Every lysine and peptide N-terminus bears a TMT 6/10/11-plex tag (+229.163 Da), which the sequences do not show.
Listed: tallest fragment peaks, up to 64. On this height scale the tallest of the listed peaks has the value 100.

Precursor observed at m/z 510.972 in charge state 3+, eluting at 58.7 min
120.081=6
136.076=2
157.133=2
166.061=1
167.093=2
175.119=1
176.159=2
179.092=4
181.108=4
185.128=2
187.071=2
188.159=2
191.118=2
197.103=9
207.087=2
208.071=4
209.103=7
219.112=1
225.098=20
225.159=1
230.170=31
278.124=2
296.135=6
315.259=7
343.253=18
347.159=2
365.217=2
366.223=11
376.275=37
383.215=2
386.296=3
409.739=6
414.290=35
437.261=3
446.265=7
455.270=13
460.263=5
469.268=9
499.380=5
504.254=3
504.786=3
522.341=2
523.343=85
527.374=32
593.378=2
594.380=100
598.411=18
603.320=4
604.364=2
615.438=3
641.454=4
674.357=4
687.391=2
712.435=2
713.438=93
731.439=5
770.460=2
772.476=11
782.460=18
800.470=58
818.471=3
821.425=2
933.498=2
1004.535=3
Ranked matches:
1) LAIADSHAFK | 0.99
Modifications: only the fixed ones
Formula: C65[13C]8H117N15[15N]2O18
Theoretical neutral mass: 1529.8972 Da
Explained intensity: 89%
Backbone bonds with an ion: 9 of 9
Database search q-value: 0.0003
Neutral mass: 1529.894 Da
Assigned peaks:
  376.275 y1
  523.343 y2
  594.380 y3
  731.439 y4
  366.223 y4^2
  818.471 y5
  409.739 y5^2
  933.498 y6
  1004.535 y7
  343.253 b1
  414.290 b2
  527.374 b3
  598.411 b4
  713.438 b5
  800.470 b6
  469.268 b7^2
  504.786 b8^2
  782.460 b6-H2O
  460.263 b7-H2O^2
  315.259 a1
  386.296 a2
  499.380 a3
  772.476 a6
  157.133 internal AI-CO
  181.108 internal HA-CO
  185.128 internal AI
  187.071 internal AD
  191.118 internal AF-CO
  197.103 internal SH-CO
  207.087 internal SH-H2O
  209.103 internal HA
  219.112 internal AF
  225.098 internal SH
  278.124 internal SHA-H2O
  296.135 internal SHA
  120.081 Imm-F
  230.170 intact tag

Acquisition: The biological material was derived from Drosophila melanogaster. Conditions of this sample: run type: fraction series; strain: w1118; material: thorax (skeletal muscle), male; mixed conditions: age 1 week and 8 weeks; fraction: 4. The protease used was trypsin. Acquisition: HCD on Orbitrap Fusion.